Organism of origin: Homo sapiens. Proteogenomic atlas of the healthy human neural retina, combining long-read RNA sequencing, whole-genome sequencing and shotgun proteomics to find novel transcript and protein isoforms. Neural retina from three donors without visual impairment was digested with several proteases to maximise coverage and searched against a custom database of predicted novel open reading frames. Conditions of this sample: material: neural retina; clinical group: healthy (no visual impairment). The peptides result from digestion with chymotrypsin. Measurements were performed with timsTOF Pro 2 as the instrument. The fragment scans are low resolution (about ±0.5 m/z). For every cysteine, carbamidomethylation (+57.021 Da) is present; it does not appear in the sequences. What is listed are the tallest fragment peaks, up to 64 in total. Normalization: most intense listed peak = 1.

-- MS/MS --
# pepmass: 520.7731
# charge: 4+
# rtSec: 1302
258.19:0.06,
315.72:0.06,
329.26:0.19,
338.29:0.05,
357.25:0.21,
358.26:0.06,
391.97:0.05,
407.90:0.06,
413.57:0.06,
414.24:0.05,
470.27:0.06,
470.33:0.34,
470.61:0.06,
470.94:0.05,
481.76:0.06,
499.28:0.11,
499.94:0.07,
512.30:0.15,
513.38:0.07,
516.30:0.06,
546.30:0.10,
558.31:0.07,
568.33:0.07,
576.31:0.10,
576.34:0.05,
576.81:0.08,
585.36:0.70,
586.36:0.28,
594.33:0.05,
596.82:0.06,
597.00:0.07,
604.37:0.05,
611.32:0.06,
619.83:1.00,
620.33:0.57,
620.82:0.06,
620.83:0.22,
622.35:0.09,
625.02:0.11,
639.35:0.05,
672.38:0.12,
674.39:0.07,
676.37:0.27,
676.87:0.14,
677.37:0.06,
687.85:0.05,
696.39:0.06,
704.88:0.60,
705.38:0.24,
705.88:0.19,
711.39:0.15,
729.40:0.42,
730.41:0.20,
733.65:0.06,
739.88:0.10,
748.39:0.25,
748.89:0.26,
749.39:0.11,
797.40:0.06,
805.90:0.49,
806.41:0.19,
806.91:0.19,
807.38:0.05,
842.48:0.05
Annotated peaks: y9++ (576.31); y10++ (619.83); y11++ (676.37); y12++ (704.88); y13++ (748.39); y14++ (805.90); b2 (258.19); b3 (357.25); b4 (470.33); b5 (585.36); b6 (672.38); b7 (729.40); b8 (842.48); b7-H2O (711.39); a3 (329.26); b3 isotope (358.26); b5 isotope (586.36); b7 isotope (730.41)
Ranking:
#1 RTVLDSGISEVRSDRDKF (0.99)
Modified residues: none | Molecular formula: C87H146N28O31 | Mass error: -3.6 ppm | Cleavages seen: 8 of 17 | From protein: Alpha-crystallin A chain (CRYAA, P02489) | Residues: 54-71 | Taxon: Homo sapiens | Neutral mass: 2079.063 Da